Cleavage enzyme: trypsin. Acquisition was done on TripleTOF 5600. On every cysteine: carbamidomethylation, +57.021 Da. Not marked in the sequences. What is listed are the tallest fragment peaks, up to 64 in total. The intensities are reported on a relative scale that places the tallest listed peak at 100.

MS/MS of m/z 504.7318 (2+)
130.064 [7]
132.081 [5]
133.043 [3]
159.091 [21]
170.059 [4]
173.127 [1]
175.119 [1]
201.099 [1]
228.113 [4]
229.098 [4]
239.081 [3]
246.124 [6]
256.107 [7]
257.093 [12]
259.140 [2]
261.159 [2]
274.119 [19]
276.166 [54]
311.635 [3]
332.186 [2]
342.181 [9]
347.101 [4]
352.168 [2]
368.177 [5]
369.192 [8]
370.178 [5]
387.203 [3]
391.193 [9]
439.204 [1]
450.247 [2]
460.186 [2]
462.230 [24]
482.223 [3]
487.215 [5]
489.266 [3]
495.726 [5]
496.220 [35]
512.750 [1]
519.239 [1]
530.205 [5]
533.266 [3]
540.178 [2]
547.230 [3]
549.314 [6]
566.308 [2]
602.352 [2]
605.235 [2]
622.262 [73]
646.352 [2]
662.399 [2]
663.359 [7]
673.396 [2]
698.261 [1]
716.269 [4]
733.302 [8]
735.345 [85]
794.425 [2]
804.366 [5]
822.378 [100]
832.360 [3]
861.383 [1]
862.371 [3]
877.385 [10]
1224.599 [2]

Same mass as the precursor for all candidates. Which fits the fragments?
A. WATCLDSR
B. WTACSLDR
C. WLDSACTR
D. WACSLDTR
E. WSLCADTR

Best fit: E

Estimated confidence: very high
Matched peaks:
175.119 → y1
276.166 → y2
391.193 → y3
462.230 → y4
622.262 → y5
311.635 → y5^2
735.345 → y6
368.177 → y6^2
822.378 → y7
274.119 → b2
387.203 → b3
547.230 → b4
733.302 → b6
259.140 → y2-NH3
605.235 → y5-NH3
804.366 → y7-H2O
256.107 → b2-H2O
369.192 → b3-H2O
246.124 → a2
519.239 → a4
495.726 → precursor-H2O^2
496.220 → precursor-NH3^2
347.101 → internal CAD
460.186 → internal LCAD
133.043 → C(cam) immonium
159.091 → W immonium